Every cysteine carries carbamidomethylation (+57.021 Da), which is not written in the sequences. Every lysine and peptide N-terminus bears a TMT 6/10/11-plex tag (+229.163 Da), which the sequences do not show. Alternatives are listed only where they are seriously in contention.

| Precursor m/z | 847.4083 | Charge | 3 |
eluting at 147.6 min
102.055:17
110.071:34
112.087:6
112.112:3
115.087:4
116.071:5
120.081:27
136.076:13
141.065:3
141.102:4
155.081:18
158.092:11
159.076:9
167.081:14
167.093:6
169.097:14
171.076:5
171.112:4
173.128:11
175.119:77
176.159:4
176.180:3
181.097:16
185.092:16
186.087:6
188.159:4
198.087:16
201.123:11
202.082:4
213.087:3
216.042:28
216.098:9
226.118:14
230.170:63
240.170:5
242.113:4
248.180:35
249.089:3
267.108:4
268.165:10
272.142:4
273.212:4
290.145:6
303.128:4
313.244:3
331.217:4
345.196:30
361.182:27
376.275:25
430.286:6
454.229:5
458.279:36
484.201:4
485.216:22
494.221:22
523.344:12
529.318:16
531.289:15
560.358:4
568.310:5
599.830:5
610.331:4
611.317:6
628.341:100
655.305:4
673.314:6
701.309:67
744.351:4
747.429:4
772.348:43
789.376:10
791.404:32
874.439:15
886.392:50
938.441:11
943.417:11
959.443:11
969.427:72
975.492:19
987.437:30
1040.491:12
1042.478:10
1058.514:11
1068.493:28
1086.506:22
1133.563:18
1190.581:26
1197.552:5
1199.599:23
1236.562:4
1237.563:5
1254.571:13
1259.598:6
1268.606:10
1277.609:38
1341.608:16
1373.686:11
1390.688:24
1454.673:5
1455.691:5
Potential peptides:
#1 DLY[Phospho]ANTVLSGGTTM[Oxidation]YPGIADR (uncertain, 50%)
#2 DLY[Phospho]ANTVLSGGTTM[Oxidation]YPGLADR (uncertain, 50%)
The I/L forms fit the peaks equally well.
Annotation (best match):
y1 175.119
y2 290.145
y3 361.182
y3++ 181.097
y5 531.289
y6 628.341
y7 791.404
y8 938.441
y11 1197.552
y12 1254.571
y13 1341.608
b1 345.196
b2 458.279
b3 701.309
b4 772.348
b5 886.392
b6 987.437
b7 1086.506
b8 1199.599
y1-NH3 158.092
y6-H2O 610.331
y6-NH3 611.317
y8-CH4SO 874.439
y9-CH4SO 975.492
y11-CH4SO 1133.563
y12-CH4SO 1190.581
y12-H2O 1236.562
y12-NH3 1237.563
y13-CH4SO 1277.609
y14-CH4SO 1390.688
b6-H2O 969.427
b7-H2O 1068.493
b9-H2O 1268.606
a2 430.286
a3 673.314
a4 744.351
a6 959.443
a7 1058.514
internal GT-H2O 141.065
internal PG 155.081
internal GT 159.076
internal GI 171.112
internal TV-CO 173.128
internal AN 186.087
internal NT-H2O 198.087
internal TV 201.123
internal SGG 202.082
internal NT 216.098
internal TM[Oxidation] 249.089
internal PGI 268.165
internal SGGT 303.128
internal PGIAD 454.229
imm(R-NH3) 112.087
imm(Y) 136.076
imm(Y(ph)) 216.042
tag ion 230.170

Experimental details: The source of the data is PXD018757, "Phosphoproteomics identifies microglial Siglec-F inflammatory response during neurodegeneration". The material is from Mus musculus. Recorded for this sample: method: TMT labelled, phosphopeptide enrichment, LC-MS/MS; extract: phosphotyrosine enrichment. Peptides were generated by digestion with trypsin. The fragmentation method was HCD.